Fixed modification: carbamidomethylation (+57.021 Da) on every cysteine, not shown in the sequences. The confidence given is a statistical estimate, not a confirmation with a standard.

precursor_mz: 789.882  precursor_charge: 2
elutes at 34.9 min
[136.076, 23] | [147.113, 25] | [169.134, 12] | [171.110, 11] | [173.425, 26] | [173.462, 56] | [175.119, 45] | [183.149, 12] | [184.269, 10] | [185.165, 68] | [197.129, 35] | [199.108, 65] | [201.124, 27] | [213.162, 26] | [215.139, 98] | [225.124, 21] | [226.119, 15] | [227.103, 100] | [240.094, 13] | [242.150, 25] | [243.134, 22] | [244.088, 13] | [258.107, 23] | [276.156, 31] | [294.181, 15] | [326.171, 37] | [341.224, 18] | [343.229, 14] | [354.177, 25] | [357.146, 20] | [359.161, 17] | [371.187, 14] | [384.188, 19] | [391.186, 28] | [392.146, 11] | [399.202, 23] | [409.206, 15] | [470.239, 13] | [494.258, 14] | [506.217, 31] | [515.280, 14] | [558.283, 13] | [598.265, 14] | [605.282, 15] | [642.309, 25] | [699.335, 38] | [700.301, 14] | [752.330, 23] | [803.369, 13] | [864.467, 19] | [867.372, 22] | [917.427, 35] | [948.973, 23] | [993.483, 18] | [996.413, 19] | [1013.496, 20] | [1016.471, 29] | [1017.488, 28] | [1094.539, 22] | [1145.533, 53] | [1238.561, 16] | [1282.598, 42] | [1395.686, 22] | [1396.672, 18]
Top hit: VLQELEDFVDDKE (prob. 99%)
Elemental formula: C69H107N15O27 | Theoretical neutral mass: 1577.7461 Da | Bonds covered: 8 of 12 | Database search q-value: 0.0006 | Source protein: Protein LRATD1 (Lratd1, Q9D650) | Residues: 280-292 | Order taken from the database: V1-L2, E4-L5, D7-F8, K12-E13
Peak labels: y2+ = 276.156 | y3+ = 391.186 | y4+ = 506.217 | y5+ = 605.282 | y7+ = 867.372 | y8+ = 996.413 | y10+ = 1238.561 | b2+ = 213.162 | b3+ = 341.224 | a2+ = 185.165

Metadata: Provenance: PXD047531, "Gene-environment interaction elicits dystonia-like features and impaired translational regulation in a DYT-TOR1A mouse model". Organism of origin: Mus musculus. Peptides were produced with trypsin as the protease. Fragmentation was carried out by HCD, with Orbitrap Fusion as the instrument.